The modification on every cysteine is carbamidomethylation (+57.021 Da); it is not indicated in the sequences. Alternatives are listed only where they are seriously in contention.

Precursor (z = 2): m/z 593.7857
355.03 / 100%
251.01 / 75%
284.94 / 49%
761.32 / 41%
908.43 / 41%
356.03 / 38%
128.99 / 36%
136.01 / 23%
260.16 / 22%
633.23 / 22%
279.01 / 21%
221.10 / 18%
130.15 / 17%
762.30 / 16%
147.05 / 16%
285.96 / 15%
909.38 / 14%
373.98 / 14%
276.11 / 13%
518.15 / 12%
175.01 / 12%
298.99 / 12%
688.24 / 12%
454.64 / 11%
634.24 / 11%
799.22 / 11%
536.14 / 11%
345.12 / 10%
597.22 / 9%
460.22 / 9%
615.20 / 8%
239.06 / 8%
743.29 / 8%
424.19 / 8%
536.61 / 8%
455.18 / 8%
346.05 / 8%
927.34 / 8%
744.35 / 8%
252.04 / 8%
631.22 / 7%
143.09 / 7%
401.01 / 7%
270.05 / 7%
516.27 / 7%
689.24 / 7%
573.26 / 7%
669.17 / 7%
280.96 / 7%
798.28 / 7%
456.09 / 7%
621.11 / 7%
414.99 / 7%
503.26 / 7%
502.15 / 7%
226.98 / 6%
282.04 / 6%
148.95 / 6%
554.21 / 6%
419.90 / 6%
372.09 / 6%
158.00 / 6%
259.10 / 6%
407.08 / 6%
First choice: DYFKDEELK (almost certain)
Modifications: none; Calculated mass: 1185.5554 Da; Mass error: +1.2 ppm; Cleavages seen: 7 of 8; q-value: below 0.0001; Protein: Flavin reductase-like, FMN-binding (Tery_0770, Q117X8); Location: 121-129; Neutral mass: 1185.557 Da
Peak annotations: y1-18 128.99, imm Y 136.01, y1 147.05, a2 251.01, y2 260.16, b2 279.01, y7^2 454.64, y4 518.15, b4-18 536.14, b4 554.21, y5-18 615.20, y5 633.23, y5 iso1 634.24, b5 669.17, y6-18 743.29, y6 761.32, y6 iso1 762.30, b6 798.28, y7 908.43, y7 iso1 909.38, b7 927.34

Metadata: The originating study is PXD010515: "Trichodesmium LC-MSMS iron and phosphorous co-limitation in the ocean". Species: Trichodesmium erythraeum IMS101. Recorded for this sample: strain: IMS101. Protease used: trypsin. Source instrument: Orbitrap Fusion. Low-resolution MS/MS; allow 0.5 m/z on fragment masses.